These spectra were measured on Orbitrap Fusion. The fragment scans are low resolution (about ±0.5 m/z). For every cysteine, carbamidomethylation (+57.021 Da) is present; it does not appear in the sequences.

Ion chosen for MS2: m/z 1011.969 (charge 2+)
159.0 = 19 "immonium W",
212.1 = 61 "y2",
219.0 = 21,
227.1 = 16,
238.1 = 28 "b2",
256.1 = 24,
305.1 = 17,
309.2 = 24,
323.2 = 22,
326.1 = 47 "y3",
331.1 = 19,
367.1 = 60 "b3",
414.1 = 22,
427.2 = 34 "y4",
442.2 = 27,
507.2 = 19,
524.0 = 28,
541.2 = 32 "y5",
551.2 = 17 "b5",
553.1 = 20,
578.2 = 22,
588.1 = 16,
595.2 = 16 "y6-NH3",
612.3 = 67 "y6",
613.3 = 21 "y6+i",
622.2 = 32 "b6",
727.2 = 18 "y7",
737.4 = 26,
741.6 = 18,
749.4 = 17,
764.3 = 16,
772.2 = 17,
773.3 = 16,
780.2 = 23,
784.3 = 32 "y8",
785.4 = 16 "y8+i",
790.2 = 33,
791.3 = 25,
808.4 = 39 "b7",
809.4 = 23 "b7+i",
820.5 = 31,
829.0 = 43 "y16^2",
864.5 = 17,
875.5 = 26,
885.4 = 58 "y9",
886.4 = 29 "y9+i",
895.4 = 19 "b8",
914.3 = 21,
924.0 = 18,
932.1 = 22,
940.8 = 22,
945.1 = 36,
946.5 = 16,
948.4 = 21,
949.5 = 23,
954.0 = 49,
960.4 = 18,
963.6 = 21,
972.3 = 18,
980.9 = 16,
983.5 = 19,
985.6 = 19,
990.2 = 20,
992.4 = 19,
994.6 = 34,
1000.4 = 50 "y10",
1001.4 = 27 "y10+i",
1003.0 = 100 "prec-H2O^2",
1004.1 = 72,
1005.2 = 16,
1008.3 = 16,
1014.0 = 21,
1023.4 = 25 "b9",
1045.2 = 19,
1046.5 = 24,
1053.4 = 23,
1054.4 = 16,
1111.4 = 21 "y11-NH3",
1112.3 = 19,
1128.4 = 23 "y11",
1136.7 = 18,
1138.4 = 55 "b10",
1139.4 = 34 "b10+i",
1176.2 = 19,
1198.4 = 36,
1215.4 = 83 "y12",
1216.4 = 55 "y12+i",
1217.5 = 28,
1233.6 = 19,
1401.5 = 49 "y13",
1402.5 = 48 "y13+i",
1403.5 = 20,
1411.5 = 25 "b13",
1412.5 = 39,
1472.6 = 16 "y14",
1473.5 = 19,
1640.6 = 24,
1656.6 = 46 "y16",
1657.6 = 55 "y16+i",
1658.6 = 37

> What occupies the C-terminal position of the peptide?
Lysine, i.e. K.

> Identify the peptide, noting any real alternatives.
K[Label:13C(6)15N(2)]TEPSAWSQDTGDANTNGK[Label:13C(6)15N(2)]
Est. probability: 99%
Could also be: none